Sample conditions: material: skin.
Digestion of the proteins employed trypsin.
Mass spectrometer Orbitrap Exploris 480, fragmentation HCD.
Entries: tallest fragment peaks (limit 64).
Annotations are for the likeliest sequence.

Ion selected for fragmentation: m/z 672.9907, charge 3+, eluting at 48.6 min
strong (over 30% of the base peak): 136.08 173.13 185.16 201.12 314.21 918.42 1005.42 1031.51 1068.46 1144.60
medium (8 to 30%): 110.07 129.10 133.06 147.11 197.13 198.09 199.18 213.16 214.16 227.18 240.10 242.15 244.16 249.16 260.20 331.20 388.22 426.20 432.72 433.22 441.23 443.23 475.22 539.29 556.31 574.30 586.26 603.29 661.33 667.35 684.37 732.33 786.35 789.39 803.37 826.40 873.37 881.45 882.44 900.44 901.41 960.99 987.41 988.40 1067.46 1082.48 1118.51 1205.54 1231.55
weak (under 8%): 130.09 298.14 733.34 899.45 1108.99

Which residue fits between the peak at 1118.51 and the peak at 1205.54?
The peaks are 87.03 apart, matching serine (S) with residue mass 87.03.

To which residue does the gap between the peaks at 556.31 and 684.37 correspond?
For a gap of 128.06, the match is glutamine (Q), with residue mass 128.06.

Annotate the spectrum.
y1 +N at 133.06 | y4 +RGE at 475.22 | y5 +Q at 603.29 | y6 +E at 732.33 | y7 +A at 803.37 | y9 +SD at 1005.42 | y10 +I at 1118.51 | y11 +S at 1205.54 | b2 +QI at 242.15 | b4 +SN at 443.23 | b5 +L at 556.31 | b6 +Q at 684.37 | b8 +QS at 899.45 | y5-NH3 at 586.26 | y7-NH3 at 786.35 | y9-H2O at 987.41 | y9-NH3 at 988.40 | b4-NH3 at 426.20 | b5-NH3 at 539.29 | b6-NH3 at 667.35 | b8-H2O at 881.45 | b8-NH3 at 882.44 | a2 at 214.16

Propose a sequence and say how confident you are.
QISNLQQSISDAEQRGEN - confident, 99%

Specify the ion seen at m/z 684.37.
Assignment for m/z 684.37: b6, i.e. the first 6 residues (QISNLQ), charge 1+.

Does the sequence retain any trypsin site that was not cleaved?
The enzyme failed to cut after R15, giving a count of 1.